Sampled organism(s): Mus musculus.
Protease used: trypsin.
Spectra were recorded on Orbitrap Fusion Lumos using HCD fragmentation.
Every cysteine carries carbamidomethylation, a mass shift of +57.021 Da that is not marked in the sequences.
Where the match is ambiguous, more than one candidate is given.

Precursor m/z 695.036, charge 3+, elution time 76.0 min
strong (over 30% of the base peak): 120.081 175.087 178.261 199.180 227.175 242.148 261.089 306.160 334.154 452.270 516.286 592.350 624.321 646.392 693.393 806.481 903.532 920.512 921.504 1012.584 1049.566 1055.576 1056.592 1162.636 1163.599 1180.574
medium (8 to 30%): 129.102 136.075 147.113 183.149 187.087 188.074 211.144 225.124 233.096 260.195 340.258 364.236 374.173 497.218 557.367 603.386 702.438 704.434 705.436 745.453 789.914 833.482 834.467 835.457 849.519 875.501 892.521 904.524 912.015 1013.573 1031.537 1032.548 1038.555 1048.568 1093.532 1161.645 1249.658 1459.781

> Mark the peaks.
[(120.081, "imm F"), (129.102, "y1-H2O"), (147.113, "y1"), (233.096, "a2"), (261.089, "b2"), (364.236, "int LLH"), (374.173, "b3"), (452.270, "y8^2"), (516.286, "int PITGF"), (592.350, "y5"), (624.321, "b5"), (693.393, "y6"), (789.914, "y15-H2O^2"), (806.481, "y7"), (834.467, "b7"), (903.532, "y8"), (912.015, "y17^2"), (1093.532, "b10"), (1180.574, "b11"), (1249.658, "y12"), (1459.781, "y14")]

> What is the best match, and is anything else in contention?
MELLHPLGSDSPITGFLQK
ID confidence: 0.98
Other contenders: -
Apparently also in the isolation window: LLIQSEFPSLLK (2+, m/z 694.41): b2 227.175, y2 260.195, b3 340.258, y5 557.367, y6 704.434, y7 833.482, y8 920.512, y9 1048.568